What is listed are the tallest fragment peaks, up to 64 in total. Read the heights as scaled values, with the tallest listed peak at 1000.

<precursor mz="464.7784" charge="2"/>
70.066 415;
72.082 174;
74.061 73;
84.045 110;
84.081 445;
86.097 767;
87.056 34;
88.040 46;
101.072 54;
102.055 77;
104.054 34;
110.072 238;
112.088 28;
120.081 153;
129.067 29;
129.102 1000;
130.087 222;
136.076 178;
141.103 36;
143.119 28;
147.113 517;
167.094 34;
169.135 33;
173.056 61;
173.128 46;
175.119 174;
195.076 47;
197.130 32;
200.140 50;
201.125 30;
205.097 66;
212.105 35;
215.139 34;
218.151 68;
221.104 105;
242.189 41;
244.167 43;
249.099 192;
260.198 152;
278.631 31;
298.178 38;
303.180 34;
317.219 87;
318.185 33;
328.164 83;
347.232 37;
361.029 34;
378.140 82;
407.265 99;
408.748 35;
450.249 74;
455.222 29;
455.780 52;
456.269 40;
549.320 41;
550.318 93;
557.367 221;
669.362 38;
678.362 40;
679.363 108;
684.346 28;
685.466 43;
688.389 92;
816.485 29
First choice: DGAKPLSLK (confidence 99%)
Mods: none | Theoretical neutral mass: 927.5389 Da | Precursor error: +3.6 ppm | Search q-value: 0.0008 | Protein's organism: Homo sapiens | Order not fixed by the main ion series: P5-L6
Fragment matches: 70.066 is immonium P | 84.081 is immonium K-NH3 | 86.097 is immonium L/I | 88.040 is a_1 | 129.102 is y_1-H2O | 130.087 is y_1-NH3 | 147.113 is y_1 | 173.056 is b_2 | 242.189 is y_2-H2O | 260.198 is y_2 | 298.178 is internal-PLS | 347.232 is y_3 | 407.265 is y_8^2 | 455.780 is p-H2O^2 | 456.269 is p-NH3^2 | 557.367 is y_5 | 669.362 is b_7 | 685.466 is y_6

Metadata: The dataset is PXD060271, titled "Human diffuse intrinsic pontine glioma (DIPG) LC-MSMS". Organism of origin: Homo sapiens. Whole cell lysates pulled down with anti-Flag affinity gel; eluates run on SDS-PAGE, Coomassie-stained, all bands excised and in-gel digested; LC-MS/MS on Q Exactive HF; proteins searched against human UniProt at 1% FDR. The sample: material: cells; extract: anti-Flag immunoprecipitation. Cleaved with trypsin. Peptides were fragmented with HCD and the spectra were recorded on Q Exactive HF.